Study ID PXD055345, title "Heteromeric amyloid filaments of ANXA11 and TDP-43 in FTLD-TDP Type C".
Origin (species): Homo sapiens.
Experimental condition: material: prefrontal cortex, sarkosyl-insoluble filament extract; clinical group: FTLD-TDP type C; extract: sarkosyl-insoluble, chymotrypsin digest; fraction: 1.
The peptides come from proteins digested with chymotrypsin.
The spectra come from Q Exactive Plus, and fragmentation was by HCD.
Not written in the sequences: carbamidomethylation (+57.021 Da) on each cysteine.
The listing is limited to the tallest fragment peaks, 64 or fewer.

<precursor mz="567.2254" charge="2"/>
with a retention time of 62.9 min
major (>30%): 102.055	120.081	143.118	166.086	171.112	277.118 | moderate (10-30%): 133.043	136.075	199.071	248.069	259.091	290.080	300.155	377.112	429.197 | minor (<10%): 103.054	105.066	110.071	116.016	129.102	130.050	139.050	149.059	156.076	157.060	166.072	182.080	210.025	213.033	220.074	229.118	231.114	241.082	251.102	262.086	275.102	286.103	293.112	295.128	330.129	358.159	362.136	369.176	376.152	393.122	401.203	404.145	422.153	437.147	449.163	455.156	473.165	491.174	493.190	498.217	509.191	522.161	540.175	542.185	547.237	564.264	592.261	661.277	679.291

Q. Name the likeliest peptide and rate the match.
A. AVEEYSCEF (confidence 0.99)

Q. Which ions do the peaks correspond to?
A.
imm F: 120.081
y1: 166.086
a2: 143.118
y2-H2O: 277.118
b2: 171.112
imm E: 102.055
internal EE: 259.091
internal SC: 248.069
b4: 429.197
internal CE: 290.080
imm Y: 136.075
imm C(cam): 133.043
b3: 300.155
internal SCE: 377.112
internal EEY: 422.153
b5: 592.261
internal EEY-H2O: 404.145
y3: 455.156
internal EE-H2O: 241.082
a5: 564.264
y2: 295.128
y3-H2O: 437.147
internal VE: 229.118
y4: 542.185
internal CE-CO: 262.086
internal EYSC: 540.175
internal VEE: 358.159
a4: 401.203
b6-H2O: 661.277
internal YS: 251.102
b6: 679.291
internal EY-H2O: 275.102
internal SC-CO: 220.074
internal EY: 293.112

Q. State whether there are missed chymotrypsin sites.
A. The count is 1, after Y5.

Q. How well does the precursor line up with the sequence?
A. Theory gives m/z 567.2264; the error is then -1.8 ppm.